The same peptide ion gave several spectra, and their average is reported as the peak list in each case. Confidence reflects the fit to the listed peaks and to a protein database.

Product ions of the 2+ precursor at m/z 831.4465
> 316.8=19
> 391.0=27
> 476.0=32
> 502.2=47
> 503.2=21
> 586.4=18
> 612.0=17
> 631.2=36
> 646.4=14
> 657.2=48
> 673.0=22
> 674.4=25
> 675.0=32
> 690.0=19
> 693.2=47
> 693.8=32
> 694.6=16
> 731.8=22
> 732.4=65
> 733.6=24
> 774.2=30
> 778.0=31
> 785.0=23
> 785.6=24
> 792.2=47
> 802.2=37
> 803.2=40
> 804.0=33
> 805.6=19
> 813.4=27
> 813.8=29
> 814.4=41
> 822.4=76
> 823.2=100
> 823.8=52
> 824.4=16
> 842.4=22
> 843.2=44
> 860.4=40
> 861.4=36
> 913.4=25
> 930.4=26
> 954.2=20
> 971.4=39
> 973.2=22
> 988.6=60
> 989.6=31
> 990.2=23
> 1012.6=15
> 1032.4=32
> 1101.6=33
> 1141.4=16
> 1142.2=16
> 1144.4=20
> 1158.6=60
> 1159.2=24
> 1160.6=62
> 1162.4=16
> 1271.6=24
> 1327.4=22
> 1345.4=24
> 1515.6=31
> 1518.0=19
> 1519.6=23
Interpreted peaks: 502.2 = y5, 631.2 = y6, 732.4 = y7, 860.4 = y8, 988.6 = y9, 1101.6 = y10, 1158.6 = y11, 1271.6 = y12, 674.4 = b6, 930.4 = b8, 1160.6 = b10, 842.4 = y8-H2O, 913.4 = b8-NH3, 646.4 = a6, 822.4 = precursor-H2O++, 503.2 = y5 M+1, 733.6 = y7 M+1, 989.6 = y9 M+1
Peptide matches:
- YLNLGLQQTEGQGLK	secure
Formula: C73H120N20O24 | Calculated monoisotopic mass: 1660.8784 Da | Bond coverage: 8 of 14 | Order not fixed by the main ion series: Y1-N3, G11-K15

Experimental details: Species: Danio rerio. The method of fragmentation was CID. Expect fragment mass errors of up to 0.5 m/z.